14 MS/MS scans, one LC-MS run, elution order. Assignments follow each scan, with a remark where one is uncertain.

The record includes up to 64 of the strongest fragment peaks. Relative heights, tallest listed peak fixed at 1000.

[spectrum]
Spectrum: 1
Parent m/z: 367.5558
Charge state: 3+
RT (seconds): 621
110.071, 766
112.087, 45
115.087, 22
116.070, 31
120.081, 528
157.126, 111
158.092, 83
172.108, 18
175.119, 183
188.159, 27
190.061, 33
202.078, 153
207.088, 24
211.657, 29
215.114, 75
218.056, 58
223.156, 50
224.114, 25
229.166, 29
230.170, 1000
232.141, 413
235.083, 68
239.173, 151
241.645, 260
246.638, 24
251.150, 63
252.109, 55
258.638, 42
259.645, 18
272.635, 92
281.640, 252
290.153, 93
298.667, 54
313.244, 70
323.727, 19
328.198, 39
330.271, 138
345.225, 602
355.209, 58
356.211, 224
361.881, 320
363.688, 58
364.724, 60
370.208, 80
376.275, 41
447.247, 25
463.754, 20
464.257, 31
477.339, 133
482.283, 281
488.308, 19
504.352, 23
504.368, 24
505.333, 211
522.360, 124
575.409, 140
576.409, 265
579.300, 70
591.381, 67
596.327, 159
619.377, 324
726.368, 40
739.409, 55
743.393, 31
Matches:
- K(tmt)FNHLGR (prob. 0.95)
Marked peaks: 230.170 intact tag, 110.071 imm(H), 345.225 y3+, 120.081 imm(F), 232.141 y2+, 619.377 b3+, 361.881 parent-NH3+++, 482.283 y4+, 241.645 y4++, 505.333 b2+, 175.119 y1+, 596.327 y5+, 330.271 a1+, 477.339 a2+, 290.153 y5-NH3++, 158.092 y1-NH3+, 370.208 b4-NH3++, 215.114 y2-NH3+, 579.300 y5-NH3+, 591.381 a3+, 251.150 internal-HL, 363.688 y6-NH3++, 252.109 internal-NH, 739.409 b4-NH3+, 298.667 y5++, 223.156 internal-HL-CO, 112.087 imm(R-NH3), 726.368 y6-NH3+, 328.198 y3-NH3+, 743.393 y6+, 224.114 internal-NH-CO, 488.308 b2-NH3+

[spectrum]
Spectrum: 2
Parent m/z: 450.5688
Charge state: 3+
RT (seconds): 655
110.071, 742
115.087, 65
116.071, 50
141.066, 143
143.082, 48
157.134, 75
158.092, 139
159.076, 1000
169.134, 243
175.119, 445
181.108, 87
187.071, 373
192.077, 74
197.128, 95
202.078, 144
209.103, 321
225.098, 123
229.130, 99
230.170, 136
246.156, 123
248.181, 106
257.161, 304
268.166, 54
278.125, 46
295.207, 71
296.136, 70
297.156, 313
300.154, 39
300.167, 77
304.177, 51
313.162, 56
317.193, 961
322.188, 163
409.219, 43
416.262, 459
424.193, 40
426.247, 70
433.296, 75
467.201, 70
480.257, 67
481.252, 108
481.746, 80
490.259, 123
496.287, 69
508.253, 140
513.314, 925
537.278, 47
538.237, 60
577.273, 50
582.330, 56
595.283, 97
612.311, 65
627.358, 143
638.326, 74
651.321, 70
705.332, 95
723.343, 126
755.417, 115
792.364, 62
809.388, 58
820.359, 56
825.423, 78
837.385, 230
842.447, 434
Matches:
- DALAHSQNPVAAR (prob. 0.99)
Marked peaks: 159.076 a2+, 317.193 y3+, 513.314 y5+, 110.071 imm(H), 416.262 y4+, 175.119 y1+, 842.447 y8+, 187.071 b2+, 209.103 internal-AH, 257.161 y5++, 169.134 internal-PV-CO, 837.385 b8+, 322.188 internal-LAH, 627.358 y6+, 508.253 b5+, 158.092 y1-NH3+, 723.343 b7+, 490.259 y9++, 246.156 y2+, 225.098 internal-HS, 755.417 y7+, 481.252 y9-H2O++, 229.130 y2-NH3+, 595.283 b6+, 705.332 b7-H2O+, 197.128 internal-PV, 181.108 internal-AH-CO, 481.746 y9-NH3++, 825.423 y8-NH3+, 300.167 y3-NH3+, 296.136 internal-AHS, 467.201 internal-HSQN, 496.287 y5-NH3+, 480.257 a5+, 115.087 internal-AA-CO, 809.388 a8+, 820.359 b8-NH3+, 268.166 internal-PVA, 577.273 b6-H2O+, 143.082 internal-AA, 278.125 internal-AHS-H2O, 409.219 internal-LAHS, 424.193 internal-AHSQ, 300.154 b3+

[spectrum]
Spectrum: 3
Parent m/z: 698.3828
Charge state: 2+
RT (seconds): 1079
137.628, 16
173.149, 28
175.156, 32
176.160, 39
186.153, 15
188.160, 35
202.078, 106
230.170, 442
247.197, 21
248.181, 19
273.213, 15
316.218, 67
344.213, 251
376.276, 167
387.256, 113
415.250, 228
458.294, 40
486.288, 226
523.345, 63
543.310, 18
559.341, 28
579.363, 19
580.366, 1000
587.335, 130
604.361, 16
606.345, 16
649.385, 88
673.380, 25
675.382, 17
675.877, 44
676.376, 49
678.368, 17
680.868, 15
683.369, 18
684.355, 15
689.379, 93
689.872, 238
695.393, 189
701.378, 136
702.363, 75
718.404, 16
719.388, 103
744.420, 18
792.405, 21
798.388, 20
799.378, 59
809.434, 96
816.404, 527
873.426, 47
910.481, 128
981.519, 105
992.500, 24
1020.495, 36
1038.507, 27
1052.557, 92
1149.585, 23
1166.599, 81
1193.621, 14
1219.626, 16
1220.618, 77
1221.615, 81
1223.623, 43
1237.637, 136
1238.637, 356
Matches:
- (tmt)-NAATNN(deam)GFK(tmt) (prob. 0.99)
Marked peaks: 580.366 y3+, 816.404 b6+, 230.170 intact tag, 344.213 b1+, 689.872 parent-NH3++, 415.250 b2+, 486.288 b3+, 695.393 y4+, 376.276 y1+, 701.378 b5+, 587.335 b4+, 910.481 y6+, 387.256 a2+, 981.519 y7+, 809.434 y5+, 689.379 parent-H2O++, 1052.557 y8+, 316.218 a1+, 523.345 y2+, 799.378 b6-NH3+, 873.426 b7+, 458.294 a3+, 1020.495 b8+, 559.341 a4+, 673.380 a5+, 992.500 a8+, 792.405 y5-NH3+, 798.388 b6-H2O+, 683.369 b5-H2O+, 678.368 y4-NH3+, 684.355 b5-NH3+

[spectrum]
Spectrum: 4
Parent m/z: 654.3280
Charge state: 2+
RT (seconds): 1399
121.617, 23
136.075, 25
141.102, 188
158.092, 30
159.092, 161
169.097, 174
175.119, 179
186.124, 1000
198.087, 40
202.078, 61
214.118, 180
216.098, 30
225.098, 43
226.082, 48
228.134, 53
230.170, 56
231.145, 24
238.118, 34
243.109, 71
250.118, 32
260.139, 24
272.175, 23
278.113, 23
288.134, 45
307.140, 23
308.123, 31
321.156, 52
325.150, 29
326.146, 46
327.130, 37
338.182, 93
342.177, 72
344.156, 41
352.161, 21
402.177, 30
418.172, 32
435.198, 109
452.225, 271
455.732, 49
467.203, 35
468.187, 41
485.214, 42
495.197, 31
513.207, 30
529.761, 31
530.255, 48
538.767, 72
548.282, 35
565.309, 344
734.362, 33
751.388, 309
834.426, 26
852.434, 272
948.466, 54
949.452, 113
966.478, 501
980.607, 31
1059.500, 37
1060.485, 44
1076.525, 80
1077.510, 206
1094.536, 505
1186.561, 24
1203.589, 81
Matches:
- NVQNTWINYR (prob. 0.99)
Marked peaks: 186.124 a2+, 1094.536 y8+, 966.478 y7+, 565.309 y4+, 751.388 y5+, 852.434 y6+, 452.225 y3+, 1077.510 y8-NH3+, 214.118 b2+, 175.119 y1+, 159.092 imm(W), 949.452 y7-NH3+, 435.198 y3-NH3+, 338.182 y2+, 1076.525 y8-H2O+, 342.177 b3+, 538.767 y8-H2O++, 243.109 internal-QN, 948.466 y7-H2O+, 228.134 internal-VQ, 321.156 y2-NH3+, 326.146 internal-QNT-H2O, 288.134 internal-TW, 344.156 internal-QNT, 198.087 internal-NT-H2O, 548.282 y4-NH3+, 734.362 y5-NH3+, 250.118 internal-NY-CO, 402.177 internal-NTW, 216.098 internal-NT, 158.092 y1-NH3+, 325.150 b3-NH3+, 834.426 y6-H2O+, 136.075 imm(Y), 260.139 internal-TW-CO, 278.113 internal-NY

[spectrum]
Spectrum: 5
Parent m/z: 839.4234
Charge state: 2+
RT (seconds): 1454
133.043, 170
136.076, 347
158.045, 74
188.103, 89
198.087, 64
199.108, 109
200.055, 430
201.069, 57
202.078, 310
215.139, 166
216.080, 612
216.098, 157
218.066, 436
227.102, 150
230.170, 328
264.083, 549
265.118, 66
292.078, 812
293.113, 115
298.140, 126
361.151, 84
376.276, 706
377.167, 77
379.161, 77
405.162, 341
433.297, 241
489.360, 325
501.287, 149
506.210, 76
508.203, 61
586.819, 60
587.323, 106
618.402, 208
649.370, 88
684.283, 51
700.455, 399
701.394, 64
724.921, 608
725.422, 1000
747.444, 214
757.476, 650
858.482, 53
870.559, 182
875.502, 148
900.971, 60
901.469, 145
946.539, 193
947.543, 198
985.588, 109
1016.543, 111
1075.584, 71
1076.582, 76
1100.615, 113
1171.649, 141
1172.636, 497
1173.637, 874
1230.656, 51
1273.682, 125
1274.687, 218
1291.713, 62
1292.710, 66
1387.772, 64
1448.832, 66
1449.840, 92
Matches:
- C(cam)MITPEAQEEIK(tmt) (prob. 0.99)
Marked peaks: 292.078 b2+, 376.276 y1+, 264.083 a2+, 1172.636 y8+, 405.162 b3+, 230.170 intact tag, 489.360 y2+, 747.444 y4+, 618.402 y3+, 947.543 y6+ M+1, 946.539 y6+, 133.043 a1+, 875.502 y5+, 298.140 internal-PEA, 1273.682 y9+, 377.167 a3+, 506.210 b4+, 1076.582 y7+ M+1, 1075.584 y7+, 586.819 y8++, 858.482 y5-NH3+, 684.283 internal-PEAQEE

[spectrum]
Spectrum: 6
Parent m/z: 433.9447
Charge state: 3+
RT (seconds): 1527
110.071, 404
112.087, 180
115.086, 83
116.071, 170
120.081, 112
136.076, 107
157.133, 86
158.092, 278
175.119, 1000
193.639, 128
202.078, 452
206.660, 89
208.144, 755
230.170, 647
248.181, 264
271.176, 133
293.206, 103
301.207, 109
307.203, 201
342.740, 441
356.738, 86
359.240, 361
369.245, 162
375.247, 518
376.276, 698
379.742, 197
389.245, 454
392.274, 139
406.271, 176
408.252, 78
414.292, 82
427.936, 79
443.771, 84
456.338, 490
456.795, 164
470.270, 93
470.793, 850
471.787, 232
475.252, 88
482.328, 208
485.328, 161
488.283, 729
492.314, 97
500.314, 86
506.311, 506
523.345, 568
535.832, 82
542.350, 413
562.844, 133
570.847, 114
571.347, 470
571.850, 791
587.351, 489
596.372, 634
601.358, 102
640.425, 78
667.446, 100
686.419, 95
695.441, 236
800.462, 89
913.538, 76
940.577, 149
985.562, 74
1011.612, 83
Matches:
- (tmt)-RLNVVEALR at M+1 (prob. 0.99)
Marked peaks: 175.119 y1+, 470.793 b6++, 488.283 y4+, 230.170 intact tag, 596.372 b3-NH3+, 506.311 b7++, 587.351 y5+, 359.240 y3+, 158.092 y1-NH3+, 695.441 b4-NH3+, 482.328 b2-NH3+, 307.203 b3++, 112.087 imm(R-NH3), 406.271 b5++, 940.577 b6+, 271.176 y2-NH3+, 193.639 b1++, 686.419 y6+, 470.270 y4-H2O+, 800.462 y7+, 356.738 b4++, 1011.612 b7+, 427.936 parent-NH3+++, 913.538 y8+

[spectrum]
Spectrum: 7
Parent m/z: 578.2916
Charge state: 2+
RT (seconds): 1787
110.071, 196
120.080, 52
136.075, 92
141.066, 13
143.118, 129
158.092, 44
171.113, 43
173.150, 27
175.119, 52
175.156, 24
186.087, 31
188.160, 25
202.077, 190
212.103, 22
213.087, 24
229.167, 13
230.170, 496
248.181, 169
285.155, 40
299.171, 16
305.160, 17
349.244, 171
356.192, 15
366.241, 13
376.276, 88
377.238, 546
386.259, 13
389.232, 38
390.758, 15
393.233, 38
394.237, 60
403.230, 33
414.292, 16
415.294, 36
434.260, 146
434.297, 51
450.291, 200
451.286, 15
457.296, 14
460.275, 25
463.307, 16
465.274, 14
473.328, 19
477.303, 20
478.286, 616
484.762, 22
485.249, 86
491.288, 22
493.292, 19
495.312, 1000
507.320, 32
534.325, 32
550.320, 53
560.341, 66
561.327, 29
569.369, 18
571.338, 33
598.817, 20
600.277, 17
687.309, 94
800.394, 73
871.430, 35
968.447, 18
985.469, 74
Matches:
- AVNALSDYFR (prob. 0.90)
Marked peaks: 143.118 a2+, 687.309 y5+, 136.075 imm(Y), 485.249 y3+, 985.469 y8+, 800.394 y6+, 175.119 y1+, 120.080 imm(F), 158.092 y1-NH3+, 171.113 b2+, 285.155 b3+, 871.430 y7+, 968.447 y8-NH3+, 600.277 y4+, 305.160 y2-NH3+, 356.192 b4+

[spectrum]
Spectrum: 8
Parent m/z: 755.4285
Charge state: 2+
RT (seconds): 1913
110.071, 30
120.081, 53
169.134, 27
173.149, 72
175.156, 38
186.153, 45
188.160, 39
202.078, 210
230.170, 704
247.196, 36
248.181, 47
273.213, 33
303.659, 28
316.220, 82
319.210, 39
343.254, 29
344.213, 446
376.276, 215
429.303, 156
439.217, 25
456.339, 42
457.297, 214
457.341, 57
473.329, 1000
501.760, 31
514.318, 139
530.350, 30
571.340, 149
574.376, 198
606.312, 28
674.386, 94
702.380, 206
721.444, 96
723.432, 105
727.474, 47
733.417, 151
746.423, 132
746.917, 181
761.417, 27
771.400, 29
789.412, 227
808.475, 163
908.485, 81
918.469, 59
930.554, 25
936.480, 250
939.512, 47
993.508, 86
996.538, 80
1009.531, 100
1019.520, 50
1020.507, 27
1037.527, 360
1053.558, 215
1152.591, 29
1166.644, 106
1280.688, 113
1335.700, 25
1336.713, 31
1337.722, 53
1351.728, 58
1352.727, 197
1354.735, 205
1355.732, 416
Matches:
- (tmt)-NLGGMSFTPK(tmt) (prob. 0.99)
Marked peaks: 473.329 y2+, 230.170 intact tag, 344.213 b1+, 1037.527 b8+, 936.480 b7+, 789.412 b6+, 376.276 y1+, 1053.558 y8+, 457.297 b2+, 702.380 b5+, 574.376 y3+, 746.917 parent-NH3++, 808.475 y5+, 429.303 a2+, 571.340 b4+, 514.318 b3+, 746.423 parent-H2O++, 1166.644 y9+, 1009.531 a8+, 721.444 y4+, 674.386 a5+, 316.220 a1+, 908.485 a7+, 996.538 y7+, 918.469 b7-H2O+, 120.081 imm(F), 1019.520 b8-H2O+, 939.512 y6+, 771.400 b6-H2O+, 761.417 a6+, 1020.507 b8-NH3+

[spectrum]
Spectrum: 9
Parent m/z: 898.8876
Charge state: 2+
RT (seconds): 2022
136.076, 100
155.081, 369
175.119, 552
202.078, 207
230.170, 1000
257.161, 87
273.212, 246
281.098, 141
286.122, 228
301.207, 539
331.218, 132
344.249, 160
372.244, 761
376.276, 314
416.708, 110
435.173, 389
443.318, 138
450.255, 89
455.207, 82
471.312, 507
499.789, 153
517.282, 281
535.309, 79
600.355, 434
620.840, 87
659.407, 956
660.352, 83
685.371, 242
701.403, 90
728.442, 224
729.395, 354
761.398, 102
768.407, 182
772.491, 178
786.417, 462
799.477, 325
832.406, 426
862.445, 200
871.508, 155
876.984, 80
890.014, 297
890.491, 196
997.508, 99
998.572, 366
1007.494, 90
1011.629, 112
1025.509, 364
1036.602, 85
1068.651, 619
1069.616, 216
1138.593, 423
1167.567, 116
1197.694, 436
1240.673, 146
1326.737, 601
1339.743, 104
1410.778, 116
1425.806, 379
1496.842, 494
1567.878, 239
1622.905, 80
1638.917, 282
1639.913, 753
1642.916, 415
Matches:
- (tmt)-SAEPAM(ox)PMGGGMPGMM (prob. 0.70)
Marked peaks: 230.170 intact tag, 832.406 b6+, 435.173 y4+, 517.282 b3+, 685.371 b5+, 768.407 b6-CH4SO+, 281.098 y2+, 1167.567 b11-CH4SO+

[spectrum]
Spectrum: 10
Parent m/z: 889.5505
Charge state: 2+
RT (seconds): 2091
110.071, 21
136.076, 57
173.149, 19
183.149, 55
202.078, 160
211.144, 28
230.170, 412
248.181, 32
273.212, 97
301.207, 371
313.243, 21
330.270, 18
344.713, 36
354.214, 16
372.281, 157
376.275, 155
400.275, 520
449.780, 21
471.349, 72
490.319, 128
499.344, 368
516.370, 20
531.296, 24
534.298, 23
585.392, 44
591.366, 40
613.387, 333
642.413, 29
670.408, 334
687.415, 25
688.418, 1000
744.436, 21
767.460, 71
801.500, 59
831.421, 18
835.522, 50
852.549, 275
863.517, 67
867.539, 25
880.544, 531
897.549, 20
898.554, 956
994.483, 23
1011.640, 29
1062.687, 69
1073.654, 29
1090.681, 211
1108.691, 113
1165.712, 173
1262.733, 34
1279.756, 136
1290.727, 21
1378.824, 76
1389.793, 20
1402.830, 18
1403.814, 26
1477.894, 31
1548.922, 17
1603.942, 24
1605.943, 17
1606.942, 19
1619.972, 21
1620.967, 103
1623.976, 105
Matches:
- (tmt)-AVVNGPIPLPTNK(tmt) (prob. 0.99)
Marked peaks: 688.418 y4+, 898.554 y6+, 880.544 b7+, 400.275 b2+, 230.170 intact tag, 301.207 b1+, 499.344 b3+, 670.408 b5+, 613.387 b4+, 852.549 a7+, 1090.681 b9+, 1165.712 y9+, 372.281 a2+, 376.275 y1+, 1279.756 y10+, 490.319 y2+, 1108.691 y8+, 273.212 a1+, 1378.824 y11+, 471.349 a3+, 767.460 b6+, 1062.687 a9+, 863.517 b7-NH3+, 801.500 y5+, 183.149 internal-PI-CO, 585.392 a4+, 591.366 y3+, 1262.733 y10-NH3+, 1477.894 y12+, 1011.640 y7+, 1073.654 b9-NH3+, 642.413 a5+, 211.144 internal-PI, 449.780 y6++, 1402.830 b12+

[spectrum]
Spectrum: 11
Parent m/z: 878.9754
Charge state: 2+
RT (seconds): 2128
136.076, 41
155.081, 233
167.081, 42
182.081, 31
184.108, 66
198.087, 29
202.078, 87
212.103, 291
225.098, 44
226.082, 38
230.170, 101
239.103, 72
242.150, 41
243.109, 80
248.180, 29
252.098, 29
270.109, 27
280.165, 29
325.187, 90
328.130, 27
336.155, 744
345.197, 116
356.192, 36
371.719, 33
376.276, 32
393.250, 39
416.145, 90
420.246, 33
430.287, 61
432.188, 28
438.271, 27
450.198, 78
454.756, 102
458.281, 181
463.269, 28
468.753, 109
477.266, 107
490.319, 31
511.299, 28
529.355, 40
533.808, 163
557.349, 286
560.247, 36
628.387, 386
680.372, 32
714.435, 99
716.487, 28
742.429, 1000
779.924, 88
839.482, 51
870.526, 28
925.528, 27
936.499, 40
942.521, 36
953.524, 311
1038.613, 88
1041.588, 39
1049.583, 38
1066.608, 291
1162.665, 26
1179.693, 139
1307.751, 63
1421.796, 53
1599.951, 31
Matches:
- (tmt)-DLIANPNVLQNPGY (prob. 0.65)
- (tmt)-DLIANPNLVQNPGY (prob. 0.05)
Marked peaks (first sequence): 336.155 y3+, 1066.608 b8+, 458.281 b2+, 1179.693 b9+, 345.197 b1+, 230.170 intact tag, 1038.613 a8+, 450.198 y4+, 239.103 y2+, 1307.751 b10+, 430.287 a2+, 1421.796 b11+, 136.076 imm(Y), 1049.583 b8-NH3+, 356.192 internal-LQN, 182.081 y1+, 432.188 y4-H2O+, 1162.665 b9-NH3+

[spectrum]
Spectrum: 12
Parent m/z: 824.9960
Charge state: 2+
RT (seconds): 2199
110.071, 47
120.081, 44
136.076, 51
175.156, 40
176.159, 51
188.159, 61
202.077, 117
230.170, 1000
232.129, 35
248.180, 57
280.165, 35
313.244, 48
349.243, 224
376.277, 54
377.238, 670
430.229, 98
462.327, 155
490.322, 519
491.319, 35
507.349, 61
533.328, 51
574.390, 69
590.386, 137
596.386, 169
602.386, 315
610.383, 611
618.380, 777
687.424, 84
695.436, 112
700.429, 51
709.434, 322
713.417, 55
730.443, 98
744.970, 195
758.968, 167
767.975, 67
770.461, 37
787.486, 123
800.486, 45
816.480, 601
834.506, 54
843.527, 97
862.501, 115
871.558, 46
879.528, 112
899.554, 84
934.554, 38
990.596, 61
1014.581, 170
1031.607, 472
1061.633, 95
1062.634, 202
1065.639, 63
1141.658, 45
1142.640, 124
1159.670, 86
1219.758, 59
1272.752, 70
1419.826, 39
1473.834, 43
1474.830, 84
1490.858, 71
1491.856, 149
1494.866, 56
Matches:
- (tmt)-FIQPFK(tmt)PTVN (prob. 0.99)
Marked peaks: 230.170 intact tag, 618.380 b3+, 377.238 b1+, 610.383 b6++, 816.480 parent-NH3++, 490.322 b2+, 1031.607 y7+, 709.434 b8++, 602.386 internal-PFK(tmt), 349.243 a1+, 1014.581 y7-NH3+, 758.968 b9++, 462.327 a2+, 590.386 a3+, 1142.640 y8-NH3+, 787.486 y5+, 862.501 b5+, 730.443 internal-QPFK(tmt), 430.229 y4+, 1159.670 y8+, 899.554 internal-PFK(tmt)PTV, 1272.752 y9+, 1219.758 b6+, 834.506 a5+, 700.429 b8-H2O++, 800.486 internal-PFK(tmt)PT, 1141.658 y8-H2O+, 120.081 imm(F), 934.554 y6+, 770.461 y5-NH3+, 232.129 y2+

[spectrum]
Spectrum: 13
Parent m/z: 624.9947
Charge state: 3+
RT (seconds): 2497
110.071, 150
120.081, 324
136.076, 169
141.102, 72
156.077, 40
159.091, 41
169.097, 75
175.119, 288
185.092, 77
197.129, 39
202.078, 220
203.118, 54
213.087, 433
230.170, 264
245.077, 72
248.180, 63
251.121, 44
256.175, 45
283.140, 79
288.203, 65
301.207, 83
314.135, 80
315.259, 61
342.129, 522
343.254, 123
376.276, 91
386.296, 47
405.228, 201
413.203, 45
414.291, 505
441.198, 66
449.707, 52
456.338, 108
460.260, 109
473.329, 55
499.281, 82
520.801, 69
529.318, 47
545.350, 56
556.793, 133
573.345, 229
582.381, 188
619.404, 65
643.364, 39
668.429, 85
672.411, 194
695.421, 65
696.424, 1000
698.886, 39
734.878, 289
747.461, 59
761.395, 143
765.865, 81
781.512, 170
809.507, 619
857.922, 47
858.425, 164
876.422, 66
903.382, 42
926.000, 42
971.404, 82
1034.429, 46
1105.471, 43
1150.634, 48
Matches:
- (tmt)-IIYQIDDIQDVMR with a sodium ion in place of a proton (+21.982 Da); the site is not settled (prob. 0.90)
Marked peaks: 175.119 y1+, 230.170 intact tag, 405.228 y3+, 136.076 imm(Y), 761.395 y6+, 343.254 b1+, 456.338 b2+, 765.865 y12++, 876.422 y7+, 619.404 b3+, 315.259 a1+, 747.461 b4+, 203.118 y3++

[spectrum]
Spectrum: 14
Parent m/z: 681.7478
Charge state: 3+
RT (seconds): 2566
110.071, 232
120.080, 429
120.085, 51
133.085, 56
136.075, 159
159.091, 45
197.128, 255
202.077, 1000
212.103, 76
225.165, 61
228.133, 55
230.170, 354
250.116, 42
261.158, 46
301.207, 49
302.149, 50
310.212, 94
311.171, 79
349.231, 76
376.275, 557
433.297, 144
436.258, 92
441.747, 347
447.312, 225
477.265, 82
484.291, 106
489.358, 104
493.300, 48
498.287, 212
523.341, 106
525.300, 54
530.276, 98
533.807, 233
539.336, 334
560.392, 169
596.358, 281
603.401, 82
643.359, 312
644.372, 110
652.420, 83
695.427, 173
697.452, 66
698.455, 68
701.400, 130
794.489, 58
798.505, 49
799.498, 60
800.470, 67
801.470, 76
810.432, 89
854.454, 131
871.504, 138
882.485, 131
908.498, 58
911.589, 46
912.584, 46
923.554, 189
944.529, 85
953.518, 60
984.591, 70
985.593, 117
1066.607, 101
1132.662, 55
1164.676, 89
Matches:
- (tmt)-DSLVGVALFLTHLAK(tmt) at M+1 (prob. 0.90)
Marked peaks: 376.275 y1+, 120.080 imm(F), 230.170 intact tag, 110.071 imm(H), 447.312 y2+, 560.392 y3+, 871.504 b7+, 701.400 b5+, 985.593 b8+ M+1, 644.372 b4+, 349.231 y4++, 801.470 b6+ M+1, 984.591 b8+, 698.455 y4+ M+1, 800.470 b6+, 697.452 y4+, 228.133 internal-GVA, 798.505 y5+, 912.584 y6+ M+1, 911.589 y6+

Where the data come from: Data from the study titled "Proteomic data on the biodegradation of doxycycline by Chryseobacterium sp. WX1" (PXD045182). Organism: Chryseobacterium sp. P567. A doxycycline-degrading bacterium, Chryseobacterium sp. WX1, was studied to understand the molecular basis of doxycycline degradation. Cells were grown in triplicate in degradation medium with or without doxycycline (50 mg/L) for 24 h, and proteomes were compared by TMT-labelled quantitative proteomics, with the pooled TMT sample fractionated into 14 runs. Conditions of this sample: strain: WX1; material: cells; time: 24 h; medium: doxycycline degradation medium. Proteolytic enzyme: trypsin. Instrument: Orbitrap Exploris 480, HCD.